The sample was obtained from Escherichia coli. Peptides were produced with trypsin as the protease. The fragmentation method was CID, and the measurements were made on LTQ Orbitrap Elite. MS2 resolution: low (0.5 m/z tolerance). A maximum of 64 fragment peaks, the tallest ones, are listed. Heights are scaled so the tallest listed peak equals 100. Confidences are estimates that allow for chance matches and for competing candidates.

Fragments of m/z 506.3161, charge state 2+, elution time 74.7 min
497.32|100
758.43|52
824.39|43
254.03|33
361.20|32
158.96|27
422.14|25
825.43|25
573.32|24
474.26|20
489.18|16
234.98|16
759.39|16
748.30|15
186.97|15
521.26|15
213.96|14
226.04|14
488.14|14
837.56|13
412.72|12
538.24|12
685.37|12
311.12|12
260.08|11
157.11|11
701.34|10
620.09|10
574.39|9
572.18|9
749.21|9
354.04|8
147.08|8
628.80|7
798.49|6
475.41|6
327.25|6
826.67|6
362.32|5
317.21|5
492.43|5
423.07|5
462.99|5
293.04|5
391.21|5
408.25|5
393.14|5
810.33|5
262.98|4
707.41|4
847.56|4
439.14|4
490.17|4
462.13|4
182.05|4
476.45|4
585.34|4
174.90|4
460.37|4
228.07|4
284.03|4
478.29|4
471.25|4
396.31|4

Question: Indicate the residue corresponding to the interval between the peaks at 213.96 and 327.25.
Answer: It works out to 113.29, which fits leucine or isoleucine (L/I) (residue mass 113.08).

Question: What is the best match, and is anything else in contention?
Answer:
  VNIINTPIK | good

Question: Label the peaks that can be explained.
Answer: 147.08 y1; 213.96 b2; 260.08 y2; 327.25 b3; 422.14 b4-H2O; 497.32 prec-H2O^2+; 572.18 y5; 685.37 y6; 798.49 y7; 847.56 b8-H2O

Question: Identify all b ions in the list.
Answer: b2 and b3.

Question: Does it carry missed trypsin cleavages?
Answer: Zero missed sites.

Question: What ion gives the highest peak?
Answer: What appears at m/z 497.32 is prec-H2O^2+, namely the whole peptide after loss of water.